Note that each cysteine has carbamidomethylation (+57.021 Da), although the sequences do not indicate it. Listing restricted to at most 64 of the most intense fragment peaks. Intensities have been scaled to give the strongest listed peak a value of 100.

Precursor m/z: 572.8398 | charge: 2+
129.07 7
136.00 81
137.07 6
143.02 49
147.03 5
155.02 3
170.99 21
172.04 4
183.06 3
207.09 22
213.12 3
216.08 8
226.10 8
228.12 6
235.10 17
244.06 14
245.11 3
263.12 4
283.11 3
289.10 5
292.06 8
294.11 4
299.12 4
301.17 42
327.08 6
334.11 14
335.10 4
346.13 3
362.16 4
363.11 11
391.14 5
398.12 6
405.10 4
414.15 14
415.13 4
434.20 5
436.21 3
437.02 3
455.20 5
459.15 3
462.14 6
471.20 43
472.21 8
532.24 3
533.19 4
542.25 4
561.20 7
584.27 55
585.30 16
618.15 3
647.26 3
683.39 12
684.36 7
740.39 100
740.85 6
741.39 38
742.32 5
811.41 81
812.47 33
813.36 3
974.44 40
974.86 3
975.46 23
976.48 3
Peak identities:
* 740.39 = y8
* 811.41 = y9
* 136.00 = imm Y
* 584.27 = y6
* 143.02 = a2
* 471.20 = y5
* 301.17 = y3
* 974.44 = y10
* 812.47 = y9 iso1
* 170.99 = b2
* 585.30 = y6 iso1
* 414.15 = y4
* 244.06 = y2
* 334.11 = b3
* 683.39 = y7
* 226.10 = y2-H2O
* 472.21 = y5 iso1
* 129.07 = y1-H2O
* 684.36 = y7 iso1
* 561.20 = b6
* 462.14 = b5
* 147.03 = y1
* 434.20 = a5
* 533.19 = a6
* 405.10 = b4
* 415.13 = y4 iso1
* 283.11 = y3-H2O
Sequence: AVYAGVIGLGPK
Confidence: 99%
Modifications: none; Calculated monoisotopic mass: 1143.6652 Da; Precursor error: -0.1 ppm; Bonds covered: 10 of 11; From protein: Enolase (eno, Q110V4); Protein positions: 414-425; Taxon: Trichodesmium erythraeum; Neutral mass: 1143.665 Da; Residues whose order the peaks leave open: A1-V2

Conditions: Origin (species): Trichodesmium erythraeum IMS101. Experimental condition: strain: IMS101. Peptides were generated by digestion with trypsin. The experiment used Orbitrap Fusion as its mass spectrometer. Fragment m/z values are accurate only to about 0.5.